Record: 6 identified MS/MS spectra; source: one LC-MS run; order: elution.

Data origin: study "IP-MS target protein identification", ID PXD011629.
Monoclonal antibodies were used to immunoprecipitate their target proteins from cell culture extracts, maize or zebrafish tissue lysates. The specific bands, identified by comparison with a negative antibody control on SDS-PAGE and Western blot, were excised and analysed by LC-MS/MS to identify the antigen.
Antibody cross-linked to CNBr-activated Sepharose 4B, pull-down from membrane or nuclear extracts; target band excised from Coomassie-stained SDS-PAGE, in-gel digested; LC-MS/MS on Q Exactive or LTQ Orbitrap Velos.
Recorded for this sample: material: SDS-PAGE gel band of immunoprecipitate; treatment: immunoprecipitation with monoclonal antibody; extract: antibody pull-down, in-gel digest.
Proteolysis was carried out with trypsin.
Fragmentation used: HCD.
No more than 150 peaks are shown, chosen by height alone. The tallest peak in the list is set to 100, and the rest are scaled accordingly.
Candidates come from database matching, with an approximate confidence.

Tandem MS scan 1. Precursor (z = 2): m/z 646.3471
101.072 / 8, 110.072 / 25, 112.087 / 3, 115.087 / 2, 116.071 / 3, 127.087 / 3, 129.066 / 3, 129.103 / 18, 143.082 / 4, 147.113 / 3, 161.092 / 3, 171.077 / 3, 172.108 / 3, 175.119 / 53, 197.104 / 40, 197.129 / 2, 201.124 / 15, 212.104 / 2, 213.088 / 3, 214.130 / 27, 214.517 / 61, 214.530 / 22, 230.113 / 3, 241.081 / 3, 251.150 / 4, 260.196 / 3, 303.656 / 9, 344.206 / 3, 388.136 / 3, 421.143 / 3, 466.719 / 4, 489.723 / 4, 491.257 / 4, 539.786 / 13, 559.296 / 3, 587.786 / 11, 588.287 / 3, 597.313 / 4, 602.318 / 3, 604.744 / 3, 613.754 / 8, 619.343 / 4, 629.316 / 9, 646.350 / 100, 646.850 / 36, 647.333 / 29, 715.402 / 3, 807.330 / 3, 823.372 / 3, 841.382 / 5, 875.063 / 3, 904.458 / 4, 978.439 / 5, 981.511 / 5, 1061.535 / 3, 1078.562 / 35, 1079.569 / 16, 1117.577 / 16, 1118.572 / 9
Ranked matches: {"GRPPGHILSSDR": "90%"}
Backbone bonds with an ion: 5 of 11
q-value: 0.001
Precursor neutral mass: 1290.680 Da
Assignments: immonium H (110.07), immonium R-NH3 (112.09), y1 (175.12), b2-NH3 (197.10), LS internal (201.12), b2 (214.13), HI internal (251.15), y9²⁺ (491.26), y10²⁺ (539.79), b11²⁺ (559.30), b6 (602.32), precursor²⁺ (646.35), precursor²⁺ 13C (646.85), b7 (715.40), y9 (981.51), y10-NH3 (1061.54), y10 (1078.56), y10 13C (1079.57), b11 (1117.58), b11 13C (1118.57)

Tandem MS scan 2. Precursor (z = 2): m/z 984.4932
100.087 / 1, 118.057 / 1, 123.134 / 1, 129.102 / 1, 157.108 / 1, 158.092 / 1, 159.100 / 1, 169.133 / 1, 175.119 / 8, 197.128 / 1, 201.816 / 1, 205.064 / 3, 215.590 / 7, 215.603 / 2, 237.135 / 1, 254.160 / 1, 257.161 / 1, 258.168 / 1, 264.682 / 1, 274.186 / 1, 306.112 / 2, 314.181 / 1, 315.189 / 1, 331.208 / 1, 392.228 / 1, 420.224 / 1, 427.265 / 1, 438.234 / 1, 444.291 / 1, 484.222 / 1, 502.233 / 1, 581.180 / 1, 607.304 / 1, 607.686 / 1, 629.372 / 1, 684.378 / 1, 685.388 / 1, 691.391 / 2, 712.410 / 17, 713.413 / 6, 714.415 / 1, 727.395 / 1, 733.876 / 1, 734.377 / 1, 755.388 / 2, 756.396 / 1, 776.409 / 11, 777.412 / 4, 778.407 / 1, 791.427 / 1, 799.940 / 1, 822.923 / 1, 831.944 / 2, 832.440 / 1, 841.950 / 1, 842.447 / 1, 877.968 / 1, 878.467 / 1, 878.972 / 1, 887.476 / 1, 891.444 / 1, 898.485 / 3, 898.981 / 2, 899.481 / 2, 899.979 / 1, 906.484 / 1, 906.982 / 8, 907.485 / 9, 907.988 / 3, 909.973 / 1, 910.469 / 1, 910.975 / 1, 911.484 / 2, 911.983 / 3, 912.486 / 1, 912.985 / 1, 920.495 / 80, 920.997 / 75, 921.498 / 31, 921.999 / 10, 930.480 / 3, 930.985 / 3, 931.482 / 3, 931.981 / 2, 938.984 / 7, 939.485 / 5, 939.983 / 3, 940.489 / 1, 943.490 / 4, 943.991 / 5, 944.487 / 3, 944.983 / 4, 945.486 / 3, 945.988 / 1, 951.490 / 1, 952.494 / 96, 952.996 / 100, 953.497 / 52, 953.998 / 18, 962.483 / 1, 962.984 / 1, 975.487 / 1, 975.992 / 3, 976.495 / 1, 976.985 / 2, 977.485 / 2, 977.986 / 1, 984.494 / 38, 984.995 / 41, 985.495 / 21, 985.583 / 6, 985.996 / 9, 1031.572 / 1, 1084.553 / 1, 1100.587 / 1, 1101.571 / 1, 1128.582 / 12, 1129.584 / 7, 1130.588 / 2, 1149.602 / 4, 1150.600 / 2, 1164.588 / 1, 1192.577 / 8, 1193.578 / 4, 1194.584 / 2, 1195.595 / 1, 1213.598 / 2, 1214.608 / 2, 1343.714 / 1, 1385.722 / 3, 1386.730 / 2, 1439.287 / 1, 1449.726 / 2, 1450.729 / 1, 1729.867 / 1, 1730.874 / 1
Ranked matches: {"M(ox)GTPVPRPPQDM(ox)GQIGVR": "90%"}
Backbone bonds with an ion: 10 of 17
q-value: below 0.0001
Precursor neutral mass: 1966.972 Da
Assignments: y1-H2O (157.11), y1-NH3 (158.09), y1 (175.12), b2 (205.06), y2-NH3 (257.16), y2 (274.19), b3 (306.11), y3-NH3 (314.18), y3 (331.21), y4-NH3 (427.27), b5-CH4SO (438.23), y4 (444.29), b5-H2O (484.22), b5 (502.23), y11²⁺ (607.30), y6 (629.37), b7-CH4SO (691.39), y7-CH4SO (712.41), y7-CH4SO 13C (713.41), y7-CH4SO 13C2 (714.42), a7 (727.40), y13²⁺ (733.88), y13²⁺ 13C (734.38), b7 (755.39), b7 13C (756.40), y7 (776.41), y7 13C (777.41), y15-CH4SO²⁺ (799.94), y15²⁺ (831.94), y15²⁺ 13C (832.44), precursor-CH4SO²⁺ (952.49), precursor-CH4SO²⁺ 13C (953.00), precursor-CH4SO²⁺ 13C2 (953.50), precursor-CH4SO²⁺ 13C3 (954.00), precursor-H2O²⁺ (975.49), precursor-H2O²⁺ 13C (975.99), precursor-H2O²⁺ 13C2 (976.50), precursor²⁺ (984.49), precursor²⁺ 13C (985.00), precursor²⁺ 13C2 (985.50), precursor²⁺ 13C3 (986.00), b11-CH4SO (1128.58), b11-CH4SO 13C (1129.58), b11-CH4SO 13C2 (1130.59), y11-CH4SO (1149.60), y11-CH4SO 13C (1150.60), a11 (1164.59), b11 (1192.58), b11 13C (1193.58), b11 13C2 (1194.58), b11 13C3 (1195.60), y11 (1213.60), y11 13C (1214.61), y13-NH3 (1449.73), y13-NH3 13C (1450.73), b17-CH4SO (1729.87)

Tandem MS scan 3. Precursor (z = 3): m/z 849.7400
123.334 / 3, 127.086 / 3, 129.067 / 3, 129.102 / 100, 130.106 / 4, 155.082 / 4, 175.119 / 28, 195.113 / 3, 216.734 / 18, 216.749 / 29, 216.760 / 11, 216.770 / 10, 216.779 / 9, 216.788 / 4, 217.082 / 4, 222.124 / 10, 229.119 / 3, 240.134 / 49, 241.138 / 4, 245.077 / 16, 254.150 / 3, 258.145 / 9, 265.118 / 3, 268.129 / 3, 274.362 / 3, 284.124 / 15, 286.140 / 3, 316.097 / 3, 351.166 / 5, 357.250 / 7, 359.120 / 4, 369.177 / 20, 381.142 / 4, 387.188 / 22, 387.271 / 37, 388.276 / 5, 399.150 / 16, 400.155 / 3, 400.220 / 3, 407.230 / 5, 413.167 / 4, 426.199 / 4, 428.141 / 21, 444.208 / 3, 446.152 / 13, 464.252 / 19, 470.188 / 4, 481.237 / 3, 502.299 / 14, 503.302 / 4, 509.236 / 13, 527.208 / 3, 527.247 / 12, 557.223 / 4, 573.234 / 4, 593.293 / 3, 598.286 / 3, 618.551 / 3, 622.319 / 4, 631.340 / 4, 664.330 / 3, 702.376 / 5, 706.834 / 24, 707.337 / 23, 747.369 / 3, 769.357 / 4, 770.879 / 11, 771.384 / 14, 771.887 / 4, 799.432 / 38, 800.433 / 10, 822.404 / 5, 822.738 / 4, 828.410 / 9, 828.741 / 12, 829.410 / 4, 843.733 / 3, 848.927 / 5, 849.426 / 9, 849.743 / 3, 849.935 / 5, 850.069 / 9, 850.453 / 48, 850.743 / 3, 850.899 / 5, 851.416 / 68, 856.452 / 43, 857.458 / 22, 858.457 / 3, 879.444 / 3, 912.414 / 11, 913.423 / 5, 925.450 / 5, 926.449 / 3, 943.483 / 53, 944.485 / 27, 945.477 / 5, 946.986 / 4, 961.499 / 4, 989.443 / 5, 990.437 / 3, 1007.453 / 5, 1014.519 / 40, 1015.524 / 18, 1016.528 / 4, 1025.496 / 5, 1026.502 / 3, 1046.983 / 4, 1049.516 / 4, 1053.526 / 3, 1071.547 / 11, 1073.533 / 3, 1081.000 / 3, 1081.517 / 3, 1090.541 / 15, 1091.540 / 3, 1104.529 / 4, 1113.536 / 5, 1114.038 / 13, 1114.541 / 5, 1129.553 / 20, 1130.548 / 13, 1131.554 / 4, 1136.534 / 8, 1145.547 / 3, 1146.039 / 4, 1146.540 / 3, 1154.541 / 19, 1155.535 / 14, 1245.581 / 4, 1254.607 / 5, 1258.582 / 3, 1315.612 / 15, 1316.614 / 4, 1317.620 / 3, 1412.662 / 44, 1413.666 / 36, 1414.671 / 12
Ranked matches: {"EKEGM(ox)LM(ox)GVKPGEDASGPAEDLVR": "99%"}
Backbone bonds with an ion: 17 of 23
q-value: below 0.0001
Precursor neutral mass: 2546.198 Da
Assignments: PG-CO internal (127.09), PG internal (155.08), y1 (175.12), ED-CO internal (217.08), DL internal (229.12), b2-H2O (240.13), b2-H2O 13C (241.14), ED internal (245.08), b2 (258.15), PGE internal (284.12), b3-H2O (369.18), b3 (387.19), y3 (387.27), y3 13C (388.28), PGED internal (399.15), PGED internal 13C (400.16), y7²⁺ (400.22), PAED internal (413.17), b4-H2O (426.20), b4 (444.21), PGEDA internal (470.19), y4 (502.30), y4 13C (503.30), b5-CH4SO (527.25), PGEDAS internal (557.22), b5-H2O (573.23), y5 (631.34), y6 (702.38), y14²⁺ (706.83), y14²⁺ 13C (707.34), y15²⁺ (770.88), y15²⁺ 13C (771.38), y15²⁺ 13C2 (771.89), y7 (799.43), y7 13C (800.43), precursor-CH4SO³⁺ (828.41), precursor-CH4SO³⁺ 13C (828.74), precursor-H2O³⁺ (843.73), precursor³⁺ (849.74), y8 (856.45), y8 13C (857.46), y8 13C2 (858.46), y9 (943.48), y9 13C (944.49), b9-H2O (989.44), b9 (1007.45), y10 (1014.52), y10 13C (1015.52), y10 13C2 (1016.53), b10-CH4SO (1071.55), y22-CH4SO²⁺ (1113.54), y22-CH4SO²⁺ 13C (1114.04), y22-CH4SO²⁺ 13C2 (1114.54), y11 (1129.55), y11 13C (1130.55), y11 13C2 (1131.55), y22-H2O²⁺ (1136.53), y22²⁺ (1145.55), y22²⁺ 13C (1146.04), y22²⁺ 13C2 (1146.54), y12 (1258.58), y13 (1315.61), y13 13C (1316.61), y13 13C2 (1317.62), y14 (1412.66), y14 13C (1413.67), y14 13C2 (1414.67)

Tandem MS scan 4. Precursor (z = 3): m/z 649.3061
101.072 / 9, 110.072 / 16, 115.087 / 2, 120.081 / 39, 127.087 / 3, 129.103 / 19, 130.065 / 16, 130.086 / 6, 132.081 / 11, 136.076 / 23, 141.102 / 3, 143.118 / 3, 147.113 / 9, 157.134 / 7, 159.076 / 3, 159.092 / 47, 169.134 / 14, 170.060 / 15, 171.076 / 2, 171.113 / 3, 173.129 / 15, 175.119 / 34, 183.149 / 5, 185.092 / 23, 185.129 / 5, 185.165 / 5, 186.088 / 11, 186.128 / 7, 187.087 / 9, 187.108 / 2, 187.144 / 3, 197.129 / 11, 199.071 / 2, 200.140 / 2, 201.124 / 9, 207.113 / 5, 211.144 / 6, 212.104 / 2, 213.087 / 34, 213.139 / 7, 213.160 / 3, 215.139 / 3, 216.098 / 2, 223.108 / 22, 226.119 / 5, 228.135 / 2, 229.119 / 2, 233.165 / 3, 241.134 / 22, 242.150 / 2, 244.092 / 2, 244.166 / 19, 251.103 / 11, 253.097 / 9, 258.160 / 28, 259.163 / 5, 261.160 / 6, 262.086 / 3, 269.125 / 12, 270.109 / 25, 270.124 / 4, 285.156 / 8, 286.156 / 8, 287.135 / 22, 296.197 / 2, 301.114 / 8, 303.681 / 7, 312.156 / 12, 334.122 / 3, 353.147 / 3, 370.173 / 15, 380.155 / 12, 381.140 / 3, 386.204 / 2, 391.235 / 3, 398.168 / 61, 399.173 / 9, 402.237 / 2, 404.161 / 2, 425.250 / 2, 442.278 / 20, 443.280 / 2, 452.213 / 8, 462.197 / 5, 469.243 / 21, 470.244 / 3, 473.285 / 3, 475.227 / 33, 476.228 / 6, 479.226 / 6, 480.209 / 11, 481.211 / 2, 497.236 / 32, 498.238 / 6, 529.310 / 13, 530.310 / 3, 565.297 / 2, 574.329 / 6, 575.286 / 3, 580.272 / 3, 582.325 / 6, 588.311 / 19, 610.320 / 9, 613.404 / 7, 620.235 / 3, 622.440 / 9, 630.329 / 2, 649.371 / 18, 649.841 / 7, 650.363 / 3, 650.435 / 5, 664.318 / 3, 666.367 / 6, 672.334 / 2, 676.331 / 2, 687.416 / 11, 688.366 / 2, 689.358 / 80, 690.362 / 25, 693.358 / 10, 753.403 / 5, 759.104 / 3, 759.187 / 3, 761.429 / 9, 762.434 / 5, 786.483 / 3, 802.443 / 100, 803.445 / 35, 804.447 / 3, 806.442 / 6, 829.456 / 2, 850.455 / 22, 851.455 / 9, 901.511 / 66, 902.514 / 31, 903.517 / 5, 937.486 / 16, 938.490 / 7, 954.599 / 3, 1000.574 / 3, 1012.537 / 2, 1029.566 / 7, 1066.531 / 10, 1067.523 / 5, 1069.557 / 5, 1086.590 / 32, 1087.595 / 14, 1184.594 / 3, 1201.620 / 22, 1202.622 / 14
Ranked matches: {"WVWM(ox)NFESPSHSPGLR": "99%"}
Backbone bonds with an ion: 9 of 15
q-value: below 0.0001
Precursor neutral mass: 1944.896 Da
Assignments: immonium H (110.07), immonium F (120.08), immonium W (159.09), y1 (175.12), a2 (258.16), a2 13C (259.16), y4-NH3 (425.25), y4 (442.28), y4 13C (443.28), y9²⁺ (469.24), y5 (529.31), y5 13C (530.31), y12²⁺ (664.32), y6 (666.37), y7 (753.40), y8 (850.46), y8 13C (851.46), y9 (937.49), y9 13C (938.49), y10 (1066.53)

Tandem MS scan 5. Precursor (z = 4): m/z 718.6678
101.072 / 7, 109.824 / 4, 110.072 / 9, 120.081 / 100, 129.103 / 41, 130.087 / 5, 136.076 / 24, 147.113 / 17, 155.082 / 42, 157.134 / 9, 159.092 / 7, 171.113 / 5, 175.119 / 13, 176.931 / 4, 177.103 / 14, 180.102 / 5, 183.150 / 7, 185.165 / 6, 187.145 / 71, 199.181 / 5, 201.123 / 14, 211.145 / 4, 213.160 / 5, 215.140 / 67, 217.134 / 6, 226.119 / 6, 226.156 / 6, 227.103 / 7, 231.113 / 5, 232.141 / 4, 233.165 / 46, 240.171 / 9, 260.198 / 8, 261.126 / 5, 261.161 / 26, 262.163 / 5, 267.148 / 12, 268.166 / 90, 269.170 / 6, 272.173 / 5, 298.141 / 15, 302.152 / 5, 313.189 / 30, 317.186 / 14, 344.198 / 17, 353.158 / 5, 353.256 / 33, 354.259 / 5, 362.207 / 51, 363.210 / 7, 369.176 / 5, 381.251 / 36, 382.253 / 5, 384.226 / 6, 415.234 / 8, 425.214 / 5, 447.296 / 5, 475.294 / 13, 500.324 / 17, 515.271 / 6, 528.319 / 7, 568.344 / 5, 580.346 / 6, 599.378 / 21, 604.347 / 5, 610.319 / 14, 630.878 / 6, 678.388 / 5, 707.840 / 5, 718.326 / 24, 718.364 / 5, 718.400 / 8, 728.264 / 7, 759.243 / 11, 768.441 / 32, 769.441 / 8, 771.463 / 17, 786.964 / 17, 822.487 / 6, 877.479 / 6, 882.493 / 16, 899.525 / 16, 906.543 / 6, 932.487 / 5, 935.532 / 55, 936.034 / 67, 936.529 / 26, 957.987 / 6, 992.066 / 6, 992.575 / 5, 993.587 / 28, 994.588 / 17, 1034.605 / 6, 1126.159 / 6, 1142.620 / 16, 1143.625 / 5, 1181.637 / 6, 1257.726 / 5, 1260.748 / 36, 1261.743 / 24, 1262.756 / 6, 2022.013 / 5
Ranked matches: {"TLFIFPGLLPEAPSKPGLPKPQATVPR": "90%"}
Backbone bonds with an ion: 11 of 26
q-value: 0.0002
Precursor neutral mass: 2870.642 Da
Assignments: immonium Q (101.07), immonium F (120.08), y1 (175.12), a2 (187.15), b2 (215.14), PGL internal (268.17), PGL internal 13C (269.17), y2 (272.17), PEA internal (298.14), FPG internal (302.15), PSK internal (313.19), b3-H2O (344.20), b3 (362.21), b3 13C (363.21), PGLL internal (381.25), PGLL internal 13C (382.25), APSK internal (384.23), IFPG internal (415.23), a4 (447.30), b4 (475.29), PSKPGL internal (580.35), b5-H2O (604.35), PEAPSK internal (610.32), y12²⁺ (630.88), y7 (768.44), y7 13C (769.44), y15²⁺ (786.96), y16²⁺ (822.49), y18²⁺ (935.53), y18²⁺ 13C (936.03), y18²⁺ 13C2 (936.53), y9 (993.59), y9 13C (994.59), y12 (1260.75), y12 13C (1261.74), y12 13C2 (1262.76)

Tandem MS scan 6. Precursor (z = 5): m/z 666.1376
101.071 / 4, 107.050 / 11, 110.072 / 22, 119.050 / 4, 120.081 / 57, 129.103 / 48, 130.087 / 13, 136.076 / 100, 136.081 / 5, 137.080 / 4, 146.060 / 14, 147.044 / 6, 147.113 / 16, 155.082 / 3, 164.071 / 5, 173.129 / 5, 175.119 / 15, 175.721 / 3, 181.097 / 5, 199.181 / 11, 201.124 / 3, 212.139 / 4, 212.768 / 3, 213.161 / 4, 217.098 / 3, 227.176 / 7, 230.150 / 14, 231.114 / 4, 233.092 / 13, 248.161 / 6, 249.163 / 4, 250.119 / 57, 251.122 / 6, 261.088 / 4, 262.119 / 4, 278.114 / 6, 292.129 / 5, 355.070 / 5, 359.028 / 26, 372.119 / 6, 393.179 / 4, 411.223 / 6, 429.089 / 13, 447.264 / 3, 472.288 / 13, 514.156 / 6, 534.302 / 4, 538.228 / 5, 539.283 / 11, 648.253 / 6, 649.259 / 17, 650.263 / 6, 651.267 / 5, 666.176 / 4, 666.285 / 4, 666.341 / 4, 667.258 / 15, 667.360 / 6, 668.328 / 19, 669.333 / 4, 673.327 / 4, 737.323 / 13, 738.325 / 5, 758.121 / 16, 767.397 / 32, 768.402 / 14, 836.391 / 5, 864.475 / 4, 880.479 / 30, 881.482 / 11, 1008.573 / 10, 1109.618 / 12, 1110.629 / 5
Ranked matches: {"NYQFDFLRPQHSLFNYFTKLVEQYTK": "90%"}
Backbone bonds with an ion: 10 of 25
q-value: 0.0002
Precursor neutral mass: 3325.652 Da
Assignments: immonium Q (101.07), immonium H (110.07), immonium F (120.08), y1-H2O (129.10), y1-NH3 (130.09), immonium Y (136.08), immonium Y 13C (137.08), y1 (147.11), SL-CO internal (173.13), SL internal (201.12), LV internal (213.16), y2-H2O (230.15), y2 (248.16), a2 (250.12), a2 13C (251.12), b2-NH3 (261.09), FN internal (262.12), b2 (278.11), YQ internal (292.13), QYT internal (393.18), y3 (411.22), QFDF internal (538.23), y4 (539.28), y5 (668.33), y5 13C (669.33), y6 (767.40), y6 13C (768.40), y7 (880.48), y7 13C (881.48), y8 (1008.57), y9 (1109.62), y9 13C (1110.63)